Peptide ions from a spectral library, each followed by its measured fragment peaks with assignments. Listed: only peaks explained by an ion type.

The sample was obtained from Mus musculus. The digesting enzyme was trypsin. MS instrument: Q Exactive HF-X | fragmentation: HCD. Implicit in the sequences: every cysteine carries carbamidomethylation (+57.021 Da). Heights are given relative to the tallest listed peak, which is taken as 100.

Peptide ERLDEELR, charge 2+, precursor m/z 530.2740
- 102.056|30.08 (a1)
- 112.087|14.12 (R-NH3 immonium)
- 175.119|69.17 (y1)
- 288.203|100.00 (y2)
- 465.754|68.28 (y7++)
- 514.265|32.51 (b4)
- 521.269|82.37 (prec-H2O++)
- 546.289|43.52 (y4)
- 661.317|20.87 (y5)
- 772.347|66.23 (b6)
- 774.406|23.26 (y6)
- 885.428|17.22 (b7)
Chance of being right: 99%

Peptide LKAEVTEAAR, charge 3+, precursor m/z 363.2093
- 102.056|26.32 (E immonium)
- 158.093|14.45 (y1-NH3)
- 175.119|78.66 (y1)
- 229.131|10.90 (y2-NH3)
- 242.186|8.14 (b2)
- 246.157|29.49 (y2)
- 272.123|7.37 (int. EAA)
- 317.194|100.00 (y3)
- 329.183|8.18 (int. KAE)
- 428.229|16.02 (y4-H2O)
- 442.266|17.21 (b4)
- 446.236|96.24 (y4)
- 541.333|10.87 (b5)
- 547.285|40.67 (y5)
Chance of being right: 99%